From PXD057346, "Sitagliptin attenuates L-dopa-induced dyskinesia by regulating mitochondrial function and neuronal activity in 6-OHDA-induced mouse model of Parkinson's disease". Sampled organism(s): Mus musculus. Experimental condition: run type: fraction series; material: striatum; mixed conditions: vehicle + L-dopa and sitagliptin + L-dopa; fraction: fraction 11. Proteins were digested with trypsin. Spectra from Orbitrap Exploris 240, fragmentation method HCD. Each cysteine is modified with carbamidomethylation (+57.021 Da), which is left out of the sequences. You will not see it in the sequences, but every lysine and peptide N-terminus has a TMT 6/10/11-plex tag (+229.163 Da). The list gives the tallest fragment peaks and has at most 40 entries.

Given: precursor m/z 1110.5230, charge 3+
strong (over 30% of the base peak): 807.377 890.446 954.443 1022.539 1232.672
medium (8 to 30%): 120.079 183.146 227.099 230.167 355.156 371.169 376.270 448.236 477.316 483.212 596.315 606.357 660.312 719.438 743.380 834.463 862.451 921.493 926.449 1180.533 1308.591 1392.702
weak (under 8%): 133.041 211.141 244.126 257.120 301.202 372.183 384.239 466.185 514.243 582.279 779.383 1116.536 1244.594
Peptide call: AM[+15.9949]PDFFPEQQVEDSACPITSDLETK
Posterior probability: 99%
Runners-up: nothing close
Modified residues: oxidation on M2
Theoretical neutral mass: 3328.5885 Da
Precursor mass error: -12.4 ppm
Share of listed intensity explained: 95%
Cleavages seen: 16 of 24
Protein's organism: Mus musculus
Observed mass: 3328.547 Da
Order not fixed by the main ion series: P3-D4, P7-E8, Q10-A15, P17-I18
Explained peaks:
376.270: y1
477.316: y2
606.357: y3
719.438: y4
834.463: y5
921.493: y6
1022.539: y7
1232.672: y9
1392.702: y10
301.202: b1
448.236: b2
660.312: b4
807.377: b5
954.443: b6
1180.533: b8
1308.591: b9
384.239: b2-CH4SO
596.315: b4-CH4SO
743.380: b5-CH4SO
890.446: b6-CH4SO
1116.536: b8-CH4SO
1244.594: b9-CH4SO
779.383: a5
926.449: a6
183.146: internal PI-CO
211.141: internal PI
227.099: internal PE
257.120: internal QQ
355.156: internal PEQ
371.169: internal CPI
483.212: internal PEQQ
514.243: internal PITSD
582.279: internal PEQQV
120.079: immonium F
133.041: immonium C(cam)
230.167: intact tag